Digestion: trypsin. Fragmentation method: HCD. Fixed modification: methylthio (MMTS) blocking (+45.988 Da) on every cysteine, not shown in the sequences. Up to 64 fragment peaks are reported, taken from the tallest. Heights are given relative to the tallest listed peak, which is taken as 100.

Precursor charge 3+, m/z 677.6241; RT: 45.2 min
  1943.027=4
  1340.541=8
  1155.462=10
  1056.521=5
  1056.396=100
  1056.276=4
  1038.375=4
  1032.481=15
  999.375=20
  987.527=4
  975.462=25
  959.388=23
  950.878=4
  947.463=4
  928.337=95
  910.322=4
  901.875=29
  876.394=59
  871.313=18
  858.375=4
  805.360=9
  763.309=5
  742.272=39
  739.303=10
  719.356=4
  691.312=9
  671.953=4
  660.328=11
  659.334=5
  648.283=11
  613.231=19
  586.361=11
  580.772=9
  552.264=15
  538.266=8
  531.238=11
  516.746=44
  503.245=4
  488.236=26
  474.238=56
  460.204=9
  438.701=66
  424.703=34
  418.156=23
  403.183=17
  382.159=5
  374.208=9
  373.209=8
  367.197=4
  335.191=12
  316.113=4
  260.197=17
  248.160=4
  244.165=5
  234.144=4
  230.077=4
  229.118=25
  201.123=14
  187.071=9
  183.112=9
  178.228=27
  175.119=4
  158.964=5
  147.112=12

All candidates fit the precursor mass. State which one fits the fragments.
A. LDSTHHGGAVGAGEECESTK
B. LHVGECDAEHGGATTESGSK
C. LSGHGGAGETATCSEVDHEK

The answer is A, LDSTHHGGAVGAGEECESTK.

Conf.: 0.99
Fragment annotation: 147.112 [y1+] | 248.160 [y2+] | 335.191 [y3+] | 613.231 [y5+] | 742.272 [y6+] | 871.313 [y7+] | 928.337 [y8+] | 999.375 [y9+] | 1056.396 [y10+] | 1155.462 [y11+] | 1340.541 [y14+] | 739.303 [y15++] | 901.875 [y18++] | 959.388 [y19++] | 229.118 [b2+] | 691.312 [b6+] | 805.360 [b8+] | 403.183 [b8++] | 876.394 [b9+] | 438.701 [b9++] | 975.462 [b10+] | 488.236 [b10++] | 1032.481 [b11+] | 516.746 [b11++] | 552.264 [b12++] | 580.772 [b13++] | 910.322 [y8-H2O+] | 1038.375 [y10-H2O+] | 950.878 [y19-NH3++] | 201.123 [a2+] | 947.463 [a10+] | 671.953 [prec-NH3+++] | 187.071 [internal GE] | 316.113 [internal GEE]